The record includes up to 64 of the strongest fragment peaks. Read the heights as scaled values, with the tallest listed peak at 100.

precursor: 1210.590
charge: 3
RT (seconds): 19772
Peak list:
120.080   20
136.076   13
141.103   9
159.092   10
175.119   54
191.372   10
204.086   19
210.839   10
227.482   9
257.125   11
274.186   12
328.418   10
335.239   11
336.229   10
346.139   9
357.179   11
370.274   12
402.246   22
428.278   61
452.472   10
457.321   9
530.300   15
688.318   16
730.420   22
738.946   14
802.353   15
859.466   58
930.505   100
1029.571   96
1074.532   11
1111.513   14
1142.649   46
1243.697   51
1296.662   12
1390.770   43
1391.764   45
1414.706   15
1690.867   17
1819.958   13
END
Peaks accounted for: 175.119 (y1) | 274.186 (y2) | 402.246 (y3) | 530.300 (y4) | 730.420 (y6) | 859.466 (y7) | 930.505 (y8) | 1029.571 (y9) | 1142.649 (y10) | 1243.697 (y11) | 1390.770 (y12) | 1690.867 (y14) | 1819.958 (y15) | 1414.706 (y24 2+) | 257.125 (b2) | 688.318 (b6) | 802.353 (b8) | 357.179 (LDQ internal) | 120.080 (imm. F) | 159.092 (imm. W) | 1391.764 (y12 iso1)
Proposed sequence: QQSAC[+57.0215]IGGPPNAC[+57.0215]LDQLQ[+0.9840]NWFTIVAESLQQVR
Assignment confidence: low, 55%
Also possible: QQSAC[+57.0215]IGGPPN[+0.9840]AC[+57.0215]LDQLQNWFTIVAESLQQVR (very low, 20%); QQSAC[+57.0215]IGGPPNAC[+57.0215]LDQ[+0.9840]LQNWFTIVAESLQQVR (very low, 15%); QQSAC[+57.0215]IGGPPNAC[+57.0215]LDQLQN[+0.9840]WFTIVAESLQQVR (very low, 10%)
The fragments leave the site open.
Protein's organism: Homo sapiens; Precursor neutral mass: 3628.748 Da

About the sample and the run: Sample source (organism): Homo sapiens. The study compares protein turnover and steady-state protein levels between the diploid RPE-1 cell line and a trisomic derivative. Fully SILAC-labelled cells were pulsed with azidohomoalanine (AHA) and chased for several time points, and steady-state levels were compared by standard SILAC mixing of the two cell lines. Sample conditions: strain: RPE-1; material: cells; time: 2 h chase. The digestion used trypsin. Fragmentation mode: HCD.